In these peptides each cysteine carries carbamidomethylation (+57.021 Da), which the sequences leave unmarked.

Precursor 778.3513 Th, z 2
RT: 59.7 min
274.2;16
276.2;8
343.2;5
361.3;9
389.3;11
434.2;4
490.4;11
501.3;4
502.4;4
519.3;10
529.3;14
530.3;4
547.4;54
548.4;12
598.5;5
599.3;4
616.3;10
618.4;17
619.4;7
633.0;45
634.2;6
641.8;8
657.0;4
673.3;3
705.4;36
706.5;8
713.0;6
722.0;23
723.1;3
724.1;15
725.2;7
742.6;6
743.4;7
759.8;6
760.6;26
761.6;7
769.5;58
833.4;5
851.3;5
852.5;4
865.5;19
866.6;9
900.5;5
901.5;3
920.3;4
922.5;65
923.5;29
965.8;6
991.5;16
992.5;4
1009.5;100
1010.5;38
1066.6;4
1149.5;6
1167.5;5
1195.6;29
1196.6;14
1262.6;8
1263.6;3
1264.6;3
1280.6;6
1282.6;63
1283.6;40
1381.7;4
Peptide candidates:
1. LCSWSGCSAGTITR - near certain
PTMs: only the fixed ones
Molecular formula: C63H102N20O22S2
Calculated monoisotopic mass: 1554.6919 Da
Error: -2.5 ppm
Share of listed intensity explained: 86%
Protein: Metalloendopeptidase (A0A8W8P5E3)
Stretches of unproven order: none
Fragment ions: 1009.5 = y10, 922.5 = y9, 1282.6 = y12, 769.5 = prec-H2O(2+), 547.4 = y5, 633.0 = y12-H2O(2+), 1283.6 = y12 iso1, 1010.5 = y10 iso1, 705.4 = y7, 1195.6 = y11, 923.5 = y9 iso1, 722.0 = y13(2+), 865.5 = y8, 618.4 = y6, 991.5 = b9-H2O, 274.2 = b2, 1196.6 = y11 iso1, 529.3 = b4-H2O, 548.4 = y5 iso1, 389.3 = y3, 490.4 = y4, 616.3 = b5-H2O, 519.3 = a4, 866.6 = y8 iso1, 361.3 = b3, 706.5 = y7 iso1, 276.2 = y2, 1262.6 = b12-H2O, 641.8 = y12(2+), 619.4 = y6 iso1, 1280.6 = b12, 1149.5 = b11-H2O, 598.5 = y11(2+), 343.2 = b3-H2O, 833.4 = b7-H2O, 851.3 = b7, 1167.5 = b11, 1066.6 = b10, 1381.7 = b13, 1264.6 = y12-H2O, 673.3 = b6-H2O

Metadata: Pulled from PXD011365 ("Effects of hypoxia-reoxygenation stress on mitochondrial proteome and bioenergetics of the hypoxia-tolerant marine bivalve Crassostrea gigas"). Organism: Magallana gigas. Sample conditions: material: gill mitochondria; extract: phosphoprotein-enriched mitochondrial proteins. Enzyme used for proteolysis: trypsin. Fragmentation technique: CID. Low-resolution MS/MS; allow 0.5 m/z on fragment masses.